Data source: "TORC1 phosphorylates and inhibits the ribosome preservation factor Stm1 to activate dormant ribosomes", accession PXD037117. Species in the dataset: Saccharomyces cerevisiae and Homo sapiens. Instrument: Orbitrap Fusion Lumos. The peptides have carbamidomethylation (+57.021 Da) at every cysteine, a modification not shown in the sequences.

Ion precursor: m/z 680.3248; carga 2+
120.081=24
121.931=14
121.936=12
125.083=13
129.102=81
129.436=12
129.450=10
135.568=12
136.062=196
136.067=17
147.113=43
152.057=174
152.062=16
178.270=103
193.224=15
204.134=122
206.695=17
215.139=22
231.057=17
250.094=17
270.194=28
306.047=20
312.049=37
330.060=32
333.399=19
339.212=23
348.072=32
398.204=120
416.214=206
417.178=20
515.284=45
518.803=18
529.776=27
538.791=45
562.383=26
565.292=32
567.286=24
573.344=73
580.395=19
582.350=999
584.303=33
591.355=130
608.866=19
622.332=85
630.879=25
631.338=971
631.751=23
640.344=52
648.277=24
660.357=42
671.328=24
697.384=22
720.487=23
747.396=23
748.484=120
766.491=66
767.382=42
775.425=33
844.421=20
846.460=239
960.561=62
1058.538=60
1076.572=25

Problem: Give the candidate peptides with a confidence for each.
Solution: RLS[Phospho]KIS[Phospho]VPDGK 99%

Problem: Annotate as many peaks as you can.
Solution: {"y1-18": 129.102, "y1": 147.113, "y2": 204.134, "b2": 270.194, "b3-98": 339.212, "y4-18": 398.204, "y4": 416.214, "y5": 515.284, "b9-98(2+)": 529.776, "b4": 565.292, "b5-98": 580.395, "y6-98": 584.303, "precursor-98(2+)": 631.338, "b5-18": 660.357, "precursor-18(2+)": 671.328, "y7-98": 697.384, "b6-98": 747.396, "b7-98": 846.460, "b9-98": 1058.538}

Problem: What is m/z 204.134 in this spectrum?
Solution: At m/z 204.134: y2, corresponding to the last 2 residues (GK), charge 1+.

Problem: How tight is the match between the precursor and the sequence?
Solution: The calculated m/z comes out at 680.3253, for an error of -0.7 ppm.